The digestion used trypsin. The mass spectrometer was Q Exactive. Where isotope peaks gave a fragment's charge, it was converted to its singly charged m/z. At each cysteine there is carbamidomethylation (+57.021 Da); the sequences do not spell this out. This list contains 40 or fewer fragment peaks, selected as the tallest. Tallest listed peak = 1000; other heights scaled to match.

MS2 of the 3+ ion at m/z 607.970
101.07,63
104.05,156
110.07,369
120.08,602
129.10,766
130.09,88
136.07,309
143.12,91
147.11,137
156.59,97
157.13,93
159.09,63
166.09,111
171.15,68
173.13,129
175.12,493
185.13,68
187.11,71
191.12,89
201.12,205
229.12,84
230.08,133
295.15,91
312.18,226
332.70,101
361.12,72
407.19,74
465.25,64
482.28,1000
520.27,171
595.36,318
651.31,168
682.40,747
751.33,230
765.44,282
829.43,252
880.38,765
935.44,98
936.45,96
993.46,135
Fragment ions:
y1: 175.12
y2: 312.18
y2^2: 156.59
y4: 482.28
y5: 595.36
y6: 682.40
y7: 829.43
b3: 407.19
b4: 520.27
b5: 651.31
b7: 880.38
b8: 993.46
y2-NH3: 295.15
y4-NH3: 465.25
y6-H2O^2: 332.70
int SL-CO: 173.13
int SL: 201.12
int DI: 229.12
int ND: 230.08
int MND: 361.12
imm(M): 104.05
imm(H): 110.07
imm(Y): 136.07
Candidates:
1. KYDIMNDLM[Oxidation]SLGIHR, 99%
Modified residues: oxidation on M9; Theoretical neutral mass: 1820.8913 Da; Order taken from the database: K1-D3, N6-D7, G12-I13